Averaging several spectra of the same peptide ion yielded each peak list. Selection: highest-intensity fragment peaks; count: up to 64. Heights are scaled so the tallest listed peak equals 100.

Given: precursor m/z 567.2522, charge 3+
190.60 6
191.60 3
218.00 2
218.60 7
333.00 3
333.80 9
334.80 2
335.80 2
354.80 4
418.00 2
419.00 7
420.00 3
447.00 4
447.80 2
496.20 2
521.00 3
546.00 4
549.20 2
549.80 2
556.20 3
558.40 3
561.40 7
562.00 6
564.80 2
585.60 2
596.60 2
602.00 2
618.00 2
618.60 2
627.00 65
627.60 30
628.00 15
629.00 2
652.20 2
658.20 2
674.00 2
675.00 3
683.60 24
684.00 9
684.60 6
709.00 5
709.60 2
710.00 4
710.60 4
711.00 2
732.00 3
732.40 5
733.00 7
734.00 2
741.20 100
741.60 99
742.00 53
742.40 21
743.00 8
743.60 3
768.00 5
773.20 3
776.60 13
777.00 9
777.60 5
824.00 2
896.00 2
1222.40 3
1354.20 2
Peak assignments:
m/z 546.00: y4
m/z 709.00: y5 +Y
m/z 824.00: y6 +D
m/z 627.00: y10²⁺
m/z 683.60: y11²⁺ +L
m/z 741.20: y12²⁺ +D
m/z 776.60: y13²⁺ +A
m/z 333.80: b3 +FAD
m/z 447.00: b4 +L
m/z 658.20: b6 +PN
m/z 496.20: b9²⁺ +FAD
ID: FADLPNFADYM[Oxidation]HDK
P(correct): 0.99
Not ruled out: nothing close
Bonds covered: 8 of 13 | Order taken from the database: P5-N6, F7-A8, M11-K14

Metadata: The sample analysed here came from Danio rerio. Note that fragmentation was by CID. Fragment masses are of low resolution, good to about 0.5 m/z.